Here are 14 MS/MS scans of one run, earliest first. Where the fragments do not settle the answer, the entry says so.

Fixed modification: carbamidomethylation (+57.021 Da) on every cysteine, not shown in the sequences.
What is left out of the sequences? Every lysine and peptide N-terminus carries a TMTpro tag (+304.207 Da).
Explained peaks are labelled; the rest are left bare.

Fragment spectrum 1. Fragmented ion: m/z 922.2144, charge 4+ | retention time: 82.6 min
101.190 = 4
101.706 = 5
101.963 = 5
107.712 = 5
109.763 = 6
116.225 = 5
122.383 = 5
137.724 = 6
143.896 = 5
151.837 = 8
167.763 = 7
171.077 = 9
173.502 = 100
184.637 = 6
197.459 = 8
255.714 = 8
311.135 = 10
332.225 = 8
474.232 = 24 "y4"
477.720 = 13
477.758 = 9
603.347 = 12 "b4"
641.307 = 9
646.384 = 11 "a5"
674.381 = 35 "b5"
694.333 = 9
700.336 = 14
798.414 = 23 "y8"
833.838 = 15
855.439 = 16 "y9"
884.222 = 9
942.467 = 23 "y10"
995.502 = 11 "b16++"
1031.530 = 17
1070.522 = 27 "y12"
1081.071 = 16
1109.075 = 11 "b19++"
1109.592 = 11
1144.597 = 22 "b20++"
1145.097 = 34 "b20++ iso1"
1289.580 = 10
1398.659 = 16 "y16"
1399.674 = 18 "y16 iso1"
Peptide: GPSGAP[Oxidation]GP[Oxidation]DGNKGEAGAVGAP[Oxidation]GSAGASGPGGLP[Oxidation]GER
P(correct): 0.30
Neutral mass: 3684.828 Da

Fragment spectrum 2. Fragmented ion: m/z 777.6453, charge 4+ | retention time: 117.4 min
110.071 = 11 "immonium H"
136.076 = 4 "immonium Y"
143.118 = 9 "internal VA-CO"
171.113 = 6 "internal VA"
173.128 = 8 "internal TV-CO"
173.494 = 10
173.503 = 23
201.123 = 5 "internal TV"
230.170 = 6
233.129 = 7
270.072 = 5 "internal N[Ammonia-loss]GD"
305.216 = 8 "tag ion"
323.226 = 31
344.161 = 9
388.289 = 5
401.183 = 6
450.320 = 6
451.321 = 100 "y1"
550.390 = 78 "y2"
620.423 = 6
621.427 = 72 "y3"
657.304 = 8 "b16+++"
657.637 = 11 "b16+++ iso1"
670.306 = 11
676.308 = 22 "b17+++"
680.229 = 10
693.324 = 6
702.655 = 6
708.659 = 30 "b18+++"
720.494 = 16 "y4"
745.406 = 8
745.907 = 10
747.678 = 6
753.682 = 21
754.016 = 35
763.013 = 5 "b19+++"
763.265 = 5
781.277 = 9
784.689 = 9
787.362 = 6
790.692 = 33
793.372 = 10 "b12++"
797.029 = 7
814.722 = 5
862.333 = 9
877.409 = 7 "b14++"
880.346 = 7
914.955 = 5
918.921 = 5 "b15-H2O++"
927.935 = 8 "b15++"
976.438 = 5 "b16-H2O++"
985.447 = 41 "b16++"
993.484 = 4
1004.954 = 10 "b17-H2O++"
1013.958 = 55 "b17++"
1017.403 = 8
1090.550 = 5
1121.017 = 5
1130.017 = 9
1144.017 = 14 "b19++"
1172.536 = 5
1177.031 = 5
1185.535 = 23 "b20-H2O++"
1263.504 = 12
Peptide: DN[Ammonia-loss]GDGTHTVHYTPATDGPYTVAVK
P(correct): 0.30
Neutral mass: 3106.552 Da

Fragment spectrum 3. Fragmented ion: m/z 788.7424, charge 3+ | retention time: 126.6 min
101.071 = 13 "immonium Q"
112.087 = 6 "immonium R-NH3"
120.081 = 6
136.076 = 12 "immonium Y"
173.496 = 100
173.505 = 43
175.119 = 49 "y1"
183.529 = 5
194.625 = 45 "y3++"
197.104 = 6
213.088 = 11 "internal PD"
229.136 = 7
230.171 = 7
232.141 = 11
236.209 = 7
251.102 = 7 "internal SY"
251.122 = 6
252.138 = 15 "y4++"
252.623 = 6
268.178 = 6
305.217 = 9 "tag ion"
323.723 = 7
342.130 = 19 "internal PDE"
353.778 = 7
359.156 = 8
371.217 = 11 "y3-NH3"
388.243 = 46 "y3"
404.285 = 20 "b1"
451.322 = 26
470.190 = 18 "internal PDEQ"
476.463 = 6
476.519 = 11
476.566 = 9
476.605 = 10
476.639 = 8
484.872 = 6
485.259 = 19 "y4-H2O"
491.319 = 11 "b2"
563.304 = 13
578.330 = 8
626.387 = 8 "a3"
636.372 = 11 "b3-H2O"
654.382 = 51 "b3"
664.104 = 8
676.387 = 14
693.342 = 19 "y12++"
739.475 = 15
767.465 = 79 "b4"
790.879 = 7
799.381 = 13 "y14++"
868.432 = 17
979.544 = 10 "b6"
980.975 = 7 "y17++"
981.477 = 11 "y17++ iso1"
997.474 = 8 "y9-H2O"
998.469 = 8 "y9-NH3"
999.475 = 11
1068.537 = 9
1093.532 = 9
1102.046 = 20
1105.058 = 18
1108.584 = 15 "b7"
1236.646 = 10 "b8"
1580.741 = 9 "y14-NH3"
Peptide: VSYIPDEQITQGPEN[Deamidated]GRR
P(correct): 0.99
Mods: deamidation on N15; Theoretical neutral mass: 2363.2042 Da; Share of listed intensity explained: 55%; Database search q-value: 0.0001; Neutral mass: 2363.205 Da; Order not fixed by the main ion series: P5-D6, I9-E14, G16-R17

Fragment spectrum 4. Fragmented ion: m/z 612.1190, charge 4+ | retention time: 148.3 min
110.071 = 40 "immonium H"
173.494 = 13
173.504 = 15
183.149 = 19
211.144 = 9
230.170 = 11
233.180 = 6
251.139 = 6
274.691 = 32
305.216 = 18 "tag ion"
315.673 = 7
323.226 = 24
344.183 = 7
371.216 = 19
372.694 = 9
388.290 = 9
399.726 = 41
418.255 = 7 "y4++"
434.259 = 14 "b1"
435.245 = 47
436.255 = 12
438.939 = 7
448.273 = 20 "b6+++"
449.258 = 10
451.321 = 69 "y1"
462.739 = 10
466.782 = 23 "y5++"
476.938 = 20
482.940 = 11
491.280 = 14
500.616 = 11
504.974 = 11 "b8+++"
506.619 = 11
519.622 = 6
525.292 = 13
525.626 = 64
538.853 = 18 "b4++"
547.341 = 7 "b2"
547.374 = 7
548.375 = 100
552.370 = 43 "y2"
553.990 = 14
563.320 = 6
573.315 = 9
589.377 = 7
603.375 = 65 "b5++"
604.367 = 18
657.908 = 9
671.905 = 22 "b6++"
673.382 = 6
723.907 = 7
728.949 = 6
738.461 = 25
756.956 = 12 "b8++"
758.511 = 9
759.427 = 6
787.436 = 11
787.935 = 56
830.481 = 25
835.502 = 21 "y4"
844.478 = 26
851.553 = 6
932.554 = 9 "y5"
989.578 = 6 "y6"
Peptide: EIPKEHLGPPWTK isolated at M+1
P(correct): 0.99
Mods: only the fixed ones; Theoretical neutral mass: 2443.4409 Da; Share of listed intensity explained: 33%; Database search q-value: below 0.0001; Neutral mass: 2444.447 Da (M+1 peak); Order not fixed by the main ion series: P3-K4, P10-W11

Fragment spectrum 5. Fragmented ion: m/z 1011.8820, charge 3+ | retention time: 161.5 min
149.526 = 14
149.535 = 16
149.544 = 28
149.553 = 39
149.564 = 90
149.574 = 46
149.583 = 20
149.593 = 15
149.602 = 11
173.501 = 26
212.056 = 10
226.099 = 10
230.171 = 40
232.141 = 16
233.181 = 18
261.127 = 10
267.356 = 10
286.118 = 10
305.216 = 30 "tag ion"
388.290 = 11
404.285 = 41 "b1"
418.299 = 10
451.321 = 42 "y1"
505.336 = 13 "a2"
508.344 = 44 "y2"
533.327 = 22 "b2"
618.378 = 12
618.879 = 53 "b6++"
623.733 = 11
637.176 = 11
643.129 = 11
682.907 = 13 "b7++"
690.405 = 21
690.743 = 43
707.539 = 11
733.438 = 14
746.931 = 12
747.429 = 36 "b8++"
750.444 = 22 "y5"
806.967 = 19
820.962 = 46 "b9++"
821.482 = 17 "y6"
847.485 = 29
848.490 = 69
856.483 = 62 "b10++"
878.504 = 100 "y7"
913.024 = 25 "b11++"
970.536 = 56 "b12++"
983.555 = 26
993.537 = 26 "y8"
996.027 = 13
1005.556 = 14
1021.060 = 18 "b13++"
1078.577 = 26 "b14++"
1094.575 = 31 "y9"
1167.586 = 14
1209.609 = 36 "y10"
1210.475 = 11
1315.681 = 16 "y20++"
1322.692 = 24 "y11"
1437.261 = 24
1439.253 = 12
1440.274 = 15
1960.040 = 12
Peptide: VEVGKDQEFAIDTN[Deamidated]GAGGQGK
P(correct): 0.99
Mods: deamidation on N14; Theoretical neutral mass: 3032.6236 Da; Share of listed intensity explained: 48%; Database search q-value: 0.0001; Neutral mass: 3032.624 Da; Order not fixed by the main ion series: V3-D6, G17-Q19

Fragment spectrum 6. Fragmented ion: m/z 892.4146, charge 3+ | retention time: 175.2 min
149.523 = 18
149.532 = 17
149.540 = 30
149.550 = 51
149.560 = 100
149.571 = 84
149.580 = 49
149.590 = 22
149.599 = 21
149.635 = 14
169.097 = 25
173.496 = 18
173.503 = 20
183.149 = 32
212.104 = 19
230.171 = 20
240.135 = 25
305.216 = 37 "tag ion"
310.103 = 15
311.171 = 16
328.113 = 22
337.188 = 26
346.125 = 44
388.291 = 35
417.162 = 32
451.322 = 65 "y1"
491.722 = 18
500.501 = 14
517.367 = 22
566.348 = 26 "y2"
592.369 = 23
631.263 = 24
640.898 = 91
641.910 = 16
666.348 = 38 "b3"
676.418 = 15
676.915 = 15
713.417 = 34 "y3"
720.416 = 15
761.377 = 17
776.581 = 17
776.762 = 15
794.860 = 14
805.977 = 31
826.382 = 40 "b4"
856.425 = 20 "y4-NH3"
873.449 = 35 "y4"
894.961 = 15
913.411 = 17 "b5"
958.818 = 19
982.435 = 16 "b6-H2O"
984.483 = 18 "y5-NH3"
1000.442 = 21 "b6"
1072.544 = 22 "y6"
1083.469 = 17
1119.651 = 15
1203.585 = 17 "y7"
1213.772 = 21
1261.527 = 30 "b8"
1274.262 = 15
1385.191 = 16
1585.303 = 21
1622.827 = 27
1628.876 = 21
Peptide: ETMCSSM[Oxidation]NPIMAQCFDK isolated at M+1
P(correct): 0.99
Mods: oxidation on M7; Theoretical neutral mass: 2673.2226 Da; Share of listed intensity explained: 25%; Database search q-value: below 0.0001; Neutral mass: 2674.222 Da (M+1 peak); Order not fixed by the main ion series: E1-M3, M7-N8, P9-I10, A12-Q13

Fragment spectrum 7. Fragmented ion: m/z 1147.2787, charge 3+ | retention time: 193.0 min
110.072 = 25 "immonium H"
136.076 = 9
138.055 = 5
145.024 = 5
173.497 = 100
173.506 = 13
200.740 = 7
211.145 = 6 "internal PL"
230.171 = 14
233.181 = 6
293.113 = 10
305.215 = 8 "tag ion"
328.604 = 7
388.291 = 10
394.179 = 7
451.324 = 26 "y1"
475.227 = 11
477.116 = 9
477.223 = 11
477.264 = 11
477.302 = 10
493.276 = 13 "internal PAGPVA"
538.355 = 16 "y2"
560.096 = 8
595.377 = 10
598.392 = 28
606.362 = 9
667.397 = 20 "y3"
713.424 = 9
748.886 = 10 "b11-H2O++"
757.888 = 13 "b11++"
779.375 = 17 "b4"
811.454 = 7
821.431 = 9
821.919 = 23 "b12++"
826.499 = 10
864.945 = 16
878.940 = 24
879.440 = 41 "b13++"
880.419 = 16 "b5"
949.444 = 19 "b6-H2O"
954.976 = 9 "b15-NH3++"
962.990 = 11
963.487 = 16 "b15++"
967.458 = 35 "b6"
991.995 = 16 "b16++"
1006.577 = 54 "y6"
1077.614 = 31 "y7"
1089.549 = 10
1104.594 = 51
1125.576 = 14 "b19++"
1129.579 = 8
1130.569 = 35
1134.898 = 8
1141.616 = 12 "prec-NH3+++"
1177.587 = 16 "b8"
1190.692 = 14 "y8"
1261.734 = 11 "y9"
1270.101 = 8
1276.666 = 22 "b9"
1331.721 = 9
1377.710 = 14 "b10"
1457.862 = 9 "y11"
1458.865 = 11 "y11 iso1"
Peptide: SEEETSPLVTHQN[Deamidated]PAGPVAIAPELESK
P(correct): 0.80
Other contenders: SEEETSPLVTHQNPAGPVAIAPELESK isolated at M+1 (confidence 0.10)
The 1 Da shift has two readings: isotope or deamidation.
Neutral mass: 3438.814 Da

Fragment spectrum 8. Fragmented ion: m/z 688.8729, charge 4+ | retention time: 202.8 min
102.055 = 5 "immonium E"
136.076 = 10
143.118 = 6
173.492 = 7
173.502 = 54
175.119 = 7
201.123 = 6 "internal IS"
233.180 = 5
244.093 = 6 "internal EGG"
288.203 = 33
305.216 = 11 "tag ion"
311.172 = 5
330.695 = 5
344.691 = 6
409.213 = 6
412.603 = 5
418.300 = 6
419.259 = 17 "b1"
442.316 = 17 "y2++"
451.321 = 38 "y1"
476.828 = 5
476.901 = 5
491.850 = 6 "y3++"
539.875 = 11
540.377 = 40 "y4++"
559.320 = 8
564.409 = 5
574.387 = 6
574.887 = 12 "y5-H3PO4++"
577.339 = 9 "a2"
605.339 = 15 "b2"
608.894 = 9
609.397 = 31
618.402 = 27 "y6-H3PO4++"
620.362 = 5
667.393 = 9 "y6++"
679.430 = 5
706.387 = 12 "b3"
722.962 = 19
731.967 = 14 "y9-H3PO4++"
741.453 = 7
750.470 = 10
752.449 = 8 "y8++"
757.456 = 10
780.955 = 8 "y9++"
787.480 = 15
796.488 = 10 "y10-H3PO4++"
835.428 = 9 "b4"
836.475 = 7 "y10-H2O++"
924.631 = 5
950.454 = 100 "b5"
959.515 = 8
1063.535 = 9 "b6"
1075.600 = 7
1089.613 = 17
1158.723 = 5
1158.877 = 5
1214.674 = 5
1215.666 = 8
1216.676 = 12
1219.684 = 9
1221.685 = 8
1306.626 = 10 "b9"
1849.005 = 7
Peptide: NWTEDIEGGISS[Phospho]PVKK
P(correct): 0.98
Mods: phosphorylation on S12; Theoretical neutral mass: 2751.4666 Da; Share of listed intensity explained: 51%; Neutral mass: 2751.462 Da; Order not fixed by the main ion series: S11-S12

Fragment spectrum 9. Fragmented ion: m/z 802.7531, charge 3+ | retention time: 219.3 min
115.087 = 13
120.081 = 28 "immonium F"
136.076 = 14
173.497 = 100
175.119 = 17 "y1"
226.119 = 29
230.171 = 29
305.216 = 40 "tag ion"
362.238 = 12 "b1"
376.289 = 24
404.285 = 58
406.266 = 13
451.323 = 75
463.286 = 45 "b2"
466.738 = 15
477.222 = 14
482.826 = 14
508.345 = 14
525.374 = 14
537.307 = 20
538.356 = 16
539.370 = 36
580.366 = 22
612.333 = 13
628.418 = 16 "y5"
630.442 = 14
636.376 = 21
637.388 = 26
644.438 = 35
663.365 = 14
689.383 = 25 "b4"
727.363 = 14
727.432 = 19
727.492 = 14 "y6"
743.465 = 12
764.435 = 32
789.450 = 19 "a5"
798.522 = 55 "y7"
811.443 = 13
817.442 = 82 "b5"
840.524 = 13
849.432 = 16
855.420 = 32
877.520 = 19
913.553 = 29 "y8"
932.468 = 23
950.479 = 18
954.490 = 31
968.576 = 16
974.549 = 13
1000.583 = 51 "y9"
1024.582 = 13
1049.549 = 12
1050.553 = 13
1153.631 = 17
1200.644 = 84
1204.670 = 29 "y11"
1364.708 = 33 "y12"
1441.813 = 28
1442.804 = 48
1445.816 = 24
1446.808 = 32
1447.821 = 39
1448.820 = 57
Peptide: GTPEQPQCGFSN[Deamidated]AVVQILR
P(correct): 0.99
Mods: deamidation on N12; Theoretical neutral mass: 2405.2334 Da; Share of listed intensity explained: 28%; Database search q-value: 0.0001; Neutral mass: 2405.237 Da; Order not fixed by the main ion series: P3-E4, P6-Q7, G9-F10, V15-L18

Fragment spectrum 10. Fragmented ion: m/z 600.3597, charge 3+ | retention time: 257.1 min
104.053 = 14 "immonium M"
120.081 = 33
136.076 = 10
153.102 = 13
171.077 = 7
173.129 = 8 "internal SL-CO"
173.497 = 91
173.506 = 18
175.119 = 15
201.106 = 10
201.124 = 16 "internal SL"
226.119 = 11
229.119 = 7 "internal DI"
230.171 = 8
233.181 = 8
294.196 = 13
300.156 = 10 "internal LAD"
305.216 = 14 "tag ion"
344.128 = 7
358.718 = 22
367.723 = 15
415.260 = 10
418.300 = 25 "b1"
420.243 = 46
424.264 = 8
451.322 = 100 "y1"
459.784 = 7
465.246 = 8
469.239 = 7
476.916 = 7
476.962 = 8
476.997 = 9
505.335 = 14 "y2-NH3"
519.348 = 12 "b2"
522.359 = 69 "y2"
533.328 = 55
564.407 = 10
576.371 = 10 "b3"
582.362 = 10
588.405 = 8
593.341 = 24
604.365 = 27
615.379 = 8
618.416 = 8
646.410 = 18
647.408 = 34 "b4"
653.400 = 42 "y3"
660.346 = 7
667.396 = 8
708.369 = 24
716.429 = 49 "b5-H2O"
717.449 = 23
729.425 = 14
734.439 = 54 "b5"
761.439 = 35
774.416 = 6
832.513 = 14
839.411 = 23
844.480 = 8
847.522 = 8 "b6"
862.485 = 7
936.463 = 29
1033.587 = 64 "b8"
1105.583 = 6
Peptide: ITGASLADIMAK
P(correct): 0.99
Mods: only the fixed ones; Theoretical neutral mass: 1798.0520 Da; Share of listed intensity explained: 42%; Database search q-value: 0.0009; Neutral mass: 1798.057 Da; Order not fixed by the main ion series: A7-D8

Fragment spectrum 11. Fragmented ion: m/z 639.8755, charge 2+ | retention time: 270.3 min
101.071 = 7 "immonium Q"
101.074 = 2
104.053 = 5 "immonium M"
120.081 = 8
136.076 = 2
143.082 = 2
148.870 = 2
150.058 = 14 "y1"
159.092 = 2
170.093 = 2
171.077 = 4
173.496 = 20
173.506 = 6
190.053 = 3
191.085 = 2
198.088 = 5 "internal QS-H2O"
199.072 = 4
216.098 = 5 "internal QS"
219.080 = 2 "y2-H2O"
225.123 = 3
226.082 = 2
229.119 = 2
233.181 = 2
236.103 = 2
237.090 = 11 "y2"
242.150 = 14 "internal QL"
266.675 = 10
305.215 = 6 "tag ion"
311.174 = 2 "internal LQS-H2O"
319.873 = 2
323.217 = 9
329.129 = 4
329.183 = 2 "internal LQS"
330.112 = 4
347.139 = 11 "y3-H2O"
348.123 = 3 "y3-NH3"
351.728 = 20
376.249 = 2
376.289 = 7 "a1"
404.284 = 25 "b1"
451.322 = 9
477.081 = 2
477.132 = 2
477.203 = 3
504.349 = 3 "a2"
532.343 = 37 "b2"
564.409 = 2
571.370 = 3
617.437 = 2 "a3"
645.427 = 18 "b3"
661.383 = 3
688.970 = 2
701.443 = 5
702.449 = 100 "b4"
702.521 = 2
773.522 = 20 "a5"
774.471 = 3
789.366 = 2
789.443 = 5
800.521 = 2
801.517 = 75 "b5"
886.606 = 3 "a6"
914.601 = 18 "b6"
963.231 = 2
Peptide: VQLGVLQSM
P(correct): 0.99
Mods: only the fixed ones; Theoretical neutral mass: 1277.7338 Da; Share of listed intensity explained: 70%; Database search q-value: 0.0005; Neutral mass: 1277.736 Da; Order not fixed by the main ion series: none

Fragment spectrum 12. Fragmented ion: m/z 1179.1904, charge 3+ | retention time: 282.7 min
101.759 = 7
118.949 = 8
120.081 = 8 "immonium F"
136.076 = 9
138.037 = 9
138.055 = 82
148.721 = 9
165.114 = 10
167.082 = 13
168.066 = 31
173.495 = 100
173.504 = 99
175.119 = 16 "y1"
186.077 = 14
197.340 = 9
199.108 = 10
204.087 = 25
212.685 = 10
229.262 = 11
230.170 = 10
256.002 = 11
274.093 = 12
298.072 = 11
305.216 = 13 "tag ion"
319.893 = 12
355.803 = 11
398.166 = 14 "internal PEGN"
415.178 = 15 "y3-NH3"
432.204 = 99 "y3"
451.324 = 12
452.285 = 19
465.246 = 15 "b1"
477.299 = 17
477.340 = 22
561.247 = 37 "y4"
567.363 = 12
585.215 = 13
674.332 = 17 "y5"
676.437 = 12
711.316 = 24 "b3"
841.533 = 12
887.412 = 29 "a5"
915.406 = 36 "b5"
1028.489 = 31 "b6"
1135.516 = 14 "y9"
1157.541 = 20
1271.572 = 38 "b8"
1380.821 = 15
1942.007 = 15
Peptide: CMDGFLQDPEGNCVDINECTSLLEPCR isolated at M+2
P(correct): 0.85
Mods: only the fixed ones; Theoretical neutral mass: 3532.5362 Da; Share of listed intensity explained: 37%; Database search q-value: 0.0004; Neutral mass: 3534.549 Da (M+2 peak); Order not fixed by the main ion series: M2-D3, G4-F5, Q7-D8, P9-E18, C19-L22, P25-C26

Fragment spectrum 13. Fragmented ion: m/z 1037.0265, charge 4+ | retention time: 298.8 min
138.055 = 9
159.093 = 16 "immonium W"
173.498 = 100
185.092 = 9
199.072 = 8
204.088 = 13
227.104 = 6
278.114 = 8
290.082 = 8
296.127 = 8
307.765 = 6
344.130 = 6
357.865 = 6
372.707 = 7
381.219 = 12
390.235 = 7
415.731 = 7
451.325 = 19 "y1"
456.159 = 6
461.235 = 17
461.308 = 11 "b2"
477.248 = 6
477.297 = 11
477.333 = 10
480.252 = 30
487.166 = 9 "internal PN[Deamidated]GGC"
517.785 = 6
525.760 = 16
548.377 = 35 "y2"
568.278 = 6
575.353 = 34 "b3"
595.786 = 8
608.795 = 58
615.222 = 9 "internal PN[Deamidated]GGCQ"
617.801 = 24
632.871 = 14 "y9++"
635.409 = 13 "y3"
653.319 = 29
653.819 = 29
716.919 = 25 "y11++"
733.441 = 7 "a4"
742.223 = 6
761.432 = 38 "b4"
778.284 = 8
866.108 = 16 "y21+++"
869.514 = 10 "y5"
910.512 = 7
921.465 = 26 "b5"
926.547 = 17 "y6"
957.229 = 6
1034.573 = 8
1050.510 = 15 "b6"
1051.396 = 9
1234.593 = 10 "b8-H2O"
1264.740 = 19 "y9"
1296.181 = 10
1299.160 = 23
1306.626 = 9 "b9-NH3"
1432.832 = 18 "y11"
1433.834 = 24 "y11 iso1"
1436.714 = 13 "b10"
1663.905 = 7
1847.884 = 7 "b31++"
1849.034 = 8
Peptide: GVNWCETTALLPN[Deamidated]GGCQYLCLPAPQIGPHSPK
P(correct): 0.80
Neutral mass: 4144.077 Da

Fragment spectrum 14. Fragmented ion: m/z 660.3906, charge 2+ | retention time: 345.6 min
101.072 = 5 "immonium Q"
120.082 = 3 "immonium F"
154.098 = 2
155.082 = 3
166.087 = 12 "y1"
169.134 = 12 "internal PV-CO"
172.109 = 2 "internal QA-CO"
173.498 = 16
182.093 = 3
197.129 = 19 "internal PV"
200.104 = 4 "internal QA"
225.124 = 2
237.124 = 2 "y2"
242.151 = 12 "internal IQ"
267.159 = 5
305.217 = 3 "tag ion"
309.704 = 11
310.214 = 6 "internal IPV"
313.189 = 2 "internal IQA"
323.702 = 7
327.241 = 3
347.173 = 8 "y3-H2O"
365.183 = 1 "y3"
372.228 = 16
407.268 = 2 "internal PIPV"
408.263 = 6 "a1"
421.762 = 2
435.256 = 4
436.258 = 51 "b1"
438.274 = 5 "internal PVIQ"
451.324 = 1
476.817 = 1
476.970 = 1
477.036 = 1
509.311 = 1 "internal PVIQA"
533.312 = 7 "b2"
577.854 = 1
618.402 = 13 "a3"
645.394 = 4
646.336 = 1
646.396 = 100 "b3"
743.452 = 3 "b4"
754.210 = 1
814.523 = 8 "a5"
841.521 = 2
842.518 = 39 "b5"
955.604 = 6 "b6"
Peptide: MPIPVIQAF
P(correct): 0.99
Mods: only the fixed ones; Theoretical neutral mass: 1318.7644 Da; Share of listed intensity explained: 79%; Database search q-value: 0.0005; Neutral mass: 1318.767 Da; Order not fixed by the main ion series: none

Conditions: This sample is of Mus musculus origin. Protease used: trypsin. The instrument was Orbitrap Fusion, and the fragmentation method was HCD.